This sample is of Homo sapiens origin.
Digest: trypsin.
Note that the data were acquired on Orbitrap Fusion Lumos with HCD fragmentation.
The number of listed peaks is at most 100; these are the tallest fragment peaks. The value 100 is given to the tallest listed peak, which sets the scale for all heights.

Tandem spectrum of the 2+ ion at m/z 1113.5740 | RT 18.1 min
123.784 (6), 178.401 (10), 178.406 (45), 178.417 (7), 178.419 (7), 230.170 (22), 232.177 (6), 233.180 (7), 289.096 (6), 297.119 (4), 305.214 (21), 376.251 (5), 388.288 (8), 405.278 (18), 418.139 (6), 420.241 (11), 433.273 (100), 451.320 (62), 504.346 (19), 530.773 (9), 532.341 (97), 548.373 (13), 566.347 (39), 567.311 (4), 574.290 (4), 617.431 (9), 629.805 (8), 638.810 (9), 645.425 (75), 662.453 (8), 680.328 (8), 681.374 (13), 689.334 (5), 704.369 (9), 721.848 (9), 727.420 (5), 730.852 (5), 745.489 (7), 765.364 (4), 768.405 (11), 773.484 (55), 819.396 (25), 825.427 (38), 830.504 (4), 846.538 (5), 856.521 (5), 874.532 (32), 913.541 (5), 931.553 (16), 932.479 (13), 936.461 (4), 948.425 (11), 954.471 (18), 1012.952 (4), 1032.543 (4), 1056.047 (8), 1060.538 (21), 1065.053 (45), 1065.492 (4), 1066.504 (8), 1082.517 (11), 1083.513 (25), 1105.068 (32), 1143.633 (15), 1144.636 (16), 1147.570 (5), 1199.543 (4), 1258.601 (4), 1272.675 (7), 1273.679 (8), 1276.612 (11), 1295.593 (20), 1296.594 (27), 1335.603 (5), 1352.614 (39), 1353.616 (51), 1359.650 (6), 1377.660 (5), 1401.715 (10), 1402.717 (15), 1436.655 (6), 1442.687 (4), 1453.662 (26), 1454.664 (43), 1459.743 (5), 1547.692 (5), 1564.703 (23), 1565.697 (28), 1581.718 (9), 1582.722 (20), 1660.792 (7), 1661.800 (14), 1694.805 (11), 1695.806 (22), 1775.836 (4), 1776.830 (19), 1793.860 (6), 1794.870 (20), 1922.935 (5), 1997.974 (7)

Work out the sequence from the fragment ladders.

The precursor is at m/z 1113.5740, its charge is 2+, and its neutral mass is 2225.133 Da.

y series, reading in from the C-terminus, initial value water plus a proton (19.018):
y1 451.320: +432.302 = K(+304.21)
y2 566.347: +115.027 = D
y3 681.374: +115.027 = D
y4 768.405: +87.031 = S
y5 825.427: +57.022 = G
y6 954.471: +129.044 = E
y7 1083.513: +129.042 = E
y9 1295.593: +212.080 = a gap consistent with D + P
y10 1352.614: +57.021 = G
y11 1453.662: +101.048 = T
y12 1581.718: +128.056 = Q
y13 1694.805: +113.087 = L/I
y14 1793.860: +99.055 = V
From the end of the y ladder to the whole peptide (MH+): 432.28 = Q with the terminal +304.21

b series, reading in from the N-terminus, initial value a proton (1.007):
b1 433.273: +432.266 = Q with the terminal +304.21
b2 532.341: +99.068 = V
b3 645.425: +113.084 = L/I
b4 773.484: +128.059 = Q
b5 874.532: +101.048 = T
b6 931.553: +57.021 = G
b8 1143.633: +212.080 = a gap consistent with D + P
b9 1272.675: +129.042 = E
b10 1401.715: +129.040 = E
b ion 1660.792: +259.077 = a gap (residues unknown)
b ion 1775.836: +115.044 = D
The whole peptide (MH+ - H2O) lies 432.29 above the last b ion, matching K(+304.21)

Sequence with mass gaps: (tmtpro)-QVLQTG(212.080 Da)EEGSDDK(tmtpro). Read L as L or I.

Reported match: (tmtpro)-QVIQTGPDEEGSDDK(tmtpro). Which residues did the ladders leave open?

The gap of 212.080 is PD, calculated 212.080.
Its calculated mass is 2225.131 Da, and the precursor gives 2225.133.

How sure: firm, 99%
Peak labels:
whole tag	305.214
a1	405.278
b1	433.273
y1	451.320
a2	504.346
b2	532.341
y2	566.347
a3	617.431
b3	645.425
y3	681.374
a4	745.489
y4	768.405
b4	773.484
y5	825.427
a5	846.538
b5-18	856.521
b5	874.532
b6-18	913.541
b6	931.553
y6-18	936.461
y6	954.471
y7	1083.513
parent-17(2+)	1105.068
b8	1143.633
b8 iso1	1144.636
b9	1272.675
b9 iso1	1273.679
y9	1295.593
y9 iso1	1296.594
y10	1352.614
y10 iso1	1353.616
b10	1401.715
b10 iso1	1402.717
y11	1453.662
y11 iso1	1454.664
y12-17	1564.703
y12-17 iso1	1565.697
y12	1581.718
b13	1660.792
b13 iso1	1661.800
y13	1694.805
y13 iso1	1695.806
b14	1775.836
y14	1793.860